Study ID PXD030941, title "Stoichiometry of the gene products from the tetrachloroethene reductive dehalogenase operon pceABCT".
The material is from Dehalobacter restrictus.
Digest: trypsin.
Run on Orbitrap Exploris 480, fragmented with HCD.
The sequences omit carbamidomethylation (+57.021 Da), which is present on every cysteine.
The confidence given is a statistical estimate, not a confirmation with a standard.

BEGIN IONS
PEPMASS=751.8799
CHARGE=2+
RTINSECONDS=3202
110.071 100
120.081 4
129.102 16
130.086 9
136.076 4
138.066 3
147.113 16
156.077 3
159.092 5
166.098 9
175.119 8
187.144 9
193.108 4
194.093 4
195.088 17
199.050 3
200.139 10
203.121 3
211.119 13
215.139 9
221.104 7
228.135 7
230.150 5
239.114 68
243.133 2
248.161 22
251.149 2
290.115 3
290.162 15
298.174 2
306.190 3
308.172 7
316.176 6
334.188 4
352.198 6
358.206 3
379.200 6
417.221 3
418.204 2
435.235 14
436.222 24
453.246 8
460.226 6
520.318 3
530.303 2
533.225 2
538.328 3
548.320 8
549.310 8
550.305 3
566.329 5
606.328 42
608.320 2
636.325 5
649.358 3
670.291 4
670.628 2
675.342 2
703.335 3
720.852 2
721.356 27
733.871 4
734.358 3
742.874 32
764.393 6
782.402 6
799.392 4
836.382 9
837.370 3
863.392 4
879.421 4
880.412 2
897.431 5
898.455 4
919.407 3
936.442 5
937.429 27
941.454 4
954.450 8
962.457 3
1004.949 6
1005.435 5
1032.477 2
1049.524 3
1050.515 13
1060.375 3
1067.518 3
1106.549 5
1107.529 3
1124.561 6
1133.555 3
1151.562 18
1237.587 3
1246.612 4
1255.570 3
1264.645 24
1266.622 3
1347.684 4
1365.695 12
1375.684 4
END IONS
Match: HTLTITDN(+0.98)GIGMTK
Confidence: very strong, 99%
Modifications: deamidation on N8
Precursor mass error: +0.4 ppm
Matched intensity: 73%
Protein's organism: Dehalobacter restrictus
Stretches of unproven order: none
Marked peaks:
  110.071 Imm-H
  129.102 y1-H2O
  130.086 y1-NH3
  147.113 y1
  187.144 int. TL-CO
  211.119 a2
  215.139 int. TL
  221.104 b2-H2O
  228.135 int. GIG
  230.150 y2-H2O
  239.114 b2
  248.161 y2
  290.115 int. GMT
  334.188 b3-H2O
  352.198 b3
  379.200 y3
  435.235 b4-H2O
  436.222 y4
  453.246 b4
  548.320 b5-H2O
  549.310 y5
  566.329 b5
  606.328 y6
  721.356 y7
  742.874 parent-H2O++
  764.393 b7-H2O
  782.402 b7
  836.382 y8
  879.421 b8-H2O
  880.412 b8-NH3
  897.431 b8
  936.442 b9-H2O
  937.429 y9
  954.450 b9
  1049.524 b10-H2O
  1050.515 y10
  1106.549 b11-H2O
  1107.529 b11-NH3
  1124.561 b11
  1133.555 y11-H2O
  1151.562 y11
  1237.587 b12-H2O
  1264.645 y12
  1347.684 y13-H2O
  1365.695 y13